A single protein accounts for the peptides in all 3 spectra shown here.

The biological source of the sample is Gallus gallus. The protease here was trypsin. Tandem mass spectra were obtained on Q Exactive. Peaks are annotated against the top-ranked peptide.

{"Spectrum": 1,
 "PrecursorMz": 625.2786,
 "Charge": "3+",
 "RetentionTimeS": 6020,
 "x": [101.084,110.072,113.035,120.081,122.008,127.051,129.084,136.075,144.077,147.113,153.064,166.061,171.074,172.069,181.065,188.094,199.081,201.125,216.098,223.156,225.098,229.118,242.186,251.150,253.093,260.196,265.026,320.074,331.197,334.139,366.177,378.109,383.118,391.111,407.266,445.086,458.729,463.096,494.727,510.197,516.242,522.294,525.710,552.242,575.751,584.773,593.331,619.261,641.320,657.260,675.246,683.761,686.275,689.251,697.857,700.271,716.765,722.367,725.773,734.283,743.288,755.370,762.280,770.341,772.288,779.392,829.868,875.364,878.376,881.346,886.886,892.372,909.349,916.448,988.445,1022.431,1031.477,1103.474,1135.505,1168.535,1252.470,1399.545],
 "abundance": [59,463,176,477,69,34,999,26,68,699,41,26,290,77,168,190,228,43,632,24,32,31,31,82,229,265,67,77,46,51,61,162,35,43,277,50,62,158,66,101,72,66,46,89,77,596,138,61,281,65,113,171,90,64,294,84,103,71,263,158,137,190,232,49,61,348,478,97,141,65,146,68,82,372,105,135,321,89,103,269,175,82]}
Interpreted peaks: 147.113 y1, 260.196 y2, 407.266 y3, 522.294 y4, 593.331 y5, 722.367 y6, 779.392 y7, 916.448 y8, 458.729 y8^2, 1031.477 y9, 516.242 y9^2, 1168.535 y10, 584.773 y10^2, 641.320 y11^2, 697.857 y12^2, 755.370 y13^2, 829.868 y14^2, 886.886 y15^2, 216.098 b2, 734.283 b13^2, 242.186 y2-H2O, 878.376 y15-NH3^2, 463.096 b4-NH3, 725.773 b13-NH3^2, 201.125 internal DL-CO, 223.156 internal LH-CO, 225.098 internal HD-CO, 229.118 internal DL, 251.150 internal LH, 253.093 internal HD, 334.139 internal ADF, 366.177 internal LHD, 110.072 immonium H, 120.081 immonium F
Suggested sequence: TNC[Methylthio]DLLHDHGEADFLK
Reliability: confident

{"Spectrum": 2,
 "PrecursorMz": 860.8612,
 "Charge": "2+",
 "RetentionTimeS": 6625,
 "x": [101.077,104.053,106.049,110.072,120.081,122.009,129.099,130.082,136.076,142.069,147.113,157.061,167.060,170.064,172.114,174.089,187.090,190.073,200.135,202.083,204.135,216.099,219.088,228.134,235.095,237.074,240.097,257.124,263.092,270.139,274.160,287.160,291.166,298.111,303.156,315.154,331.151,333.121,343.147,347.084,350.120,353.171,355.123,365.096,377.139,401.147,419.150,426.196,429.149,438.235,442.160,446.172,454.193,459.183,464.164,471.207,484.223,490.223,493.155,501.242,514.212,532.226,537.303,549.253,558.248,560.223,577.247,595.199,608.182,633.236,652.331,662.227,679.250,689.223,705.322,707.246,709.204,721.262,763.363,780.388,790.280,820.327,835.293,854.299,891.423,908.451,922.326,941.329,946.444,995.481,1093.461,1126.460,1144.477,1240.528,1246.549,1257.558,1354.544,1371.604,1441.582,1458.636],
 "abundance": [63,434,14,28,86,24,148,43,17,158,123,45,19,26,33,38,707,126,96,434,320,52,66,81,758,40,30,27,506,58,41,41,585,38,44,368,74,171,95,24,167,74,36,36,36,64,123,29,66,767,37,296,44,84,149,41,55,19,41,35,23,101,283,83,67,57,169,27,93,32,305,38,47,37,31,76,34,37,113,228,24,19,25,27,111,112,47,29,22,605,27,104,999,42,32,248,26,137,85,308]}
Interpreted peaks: 147.113 y1, 204.135 y2, 291.166 y3, 438.235 y4, 537.303 y5, 652.331 y6, 780.388 y7, 908.451 y8, 995.481 y9, 1144.477 y10, 1257.558 y11, 1371.604 y12, 1458.636 y13, 350.120 b3, 464.164 b4, 577.247 b5, 941.329 b8, 763.363 y7-NH3, 891.423 y8-NH3, 1126.460 y10-H2O, 1240.528 y11-NH3, 560.223 b5-NH3, 235.095 a2, 549.253 a5, 174.089 internal SN-CO, 202.083 internal SN, 216.099 internal SQ, 228.134 internal NL, 257.124 internal QQ, 333.121 internal MSN, 347.084 internal C[Methylthio]SQ-H2O, 365.096 internal C[Methylthio]SQ, 459.183 internal SQQD, 493.155 internal C[Methylthio]SQQ, 104.053 immonium M, 120.081 immonium F
Suggested sequence: MMSNLC[Methylthio]SQQDVFSGK
Reliability: confident

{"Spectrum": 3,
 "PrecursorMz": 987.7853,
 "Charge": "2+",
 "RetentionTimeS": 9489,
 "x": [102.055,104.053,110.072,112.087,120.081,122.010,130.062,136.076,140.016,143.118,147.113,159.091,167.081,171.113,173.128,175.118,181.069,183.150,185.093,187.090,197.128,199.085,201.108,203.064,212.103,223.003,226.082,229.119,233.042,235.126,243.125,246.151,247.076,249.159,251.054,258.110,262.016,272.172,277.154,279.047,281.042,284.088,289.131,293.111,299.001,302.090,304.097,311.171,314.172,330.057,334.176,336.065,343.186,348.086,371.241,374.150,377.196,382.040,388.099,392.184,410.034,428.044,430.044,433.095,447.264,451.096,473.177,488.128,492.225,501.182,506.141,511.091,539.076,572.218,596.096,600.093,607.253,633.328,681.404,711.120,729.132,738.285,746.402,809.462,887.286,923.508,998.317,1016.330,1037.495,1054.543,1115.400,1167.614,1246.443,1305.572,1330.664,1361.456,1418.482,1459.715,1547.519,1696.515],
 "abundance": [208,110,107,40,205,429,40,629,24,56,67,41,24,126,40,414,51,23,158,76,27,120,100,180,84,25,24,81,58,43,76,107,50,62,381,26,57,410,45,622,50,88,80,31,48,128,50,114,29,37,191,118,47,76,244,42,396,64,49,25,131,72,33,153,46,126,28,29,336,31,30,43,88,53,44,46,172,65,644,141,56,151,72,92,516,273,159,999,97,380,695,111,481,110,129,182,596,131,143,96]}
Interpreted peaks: 175.118 y1, 377.196 y3, 492.225 y4, 607.253 y5, 738.285 y6, 887.286 y7, 1016.330 y8, 1115.400 y9, 1246.443 y10, 1361.456 y11, 1418.482 y12, 1547.519 y13, 1696.515 y14, 279.047 b2, 428.044 b3, 729.132 b6, 998.317 y8-H2O, 410.034 b3-H2O, 539.076 b4-H2O, 596.096 b5-H2O, 711.120 b6-H2O, 102.055 a1, 251.054 a2, 229.119 internal VE, 247.076 internal DM, 299.001 internal C[Methylthio]C[Methylthio], 304.097 internal GDM, 451.096 internal C[Methylthio]EGD, 104.053 immonium M, 112.087 immonium R-NH3
Suggested sequence: EC[Methylthio]C[Methylthio]EGDMVEC[Methylthio]MDDMAR
Reliability: confident

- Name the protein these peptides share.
  Albumin (ALB, P19121).

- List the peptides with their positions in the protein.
  ECCEGDMVECMDDMAR (272-287), MMSNLCSQQDVFSGK (288-302), TNCDLLHDHGEADFLK (418-433).

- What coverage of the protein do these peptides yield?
  That is 47 of 615 residues, so 8%.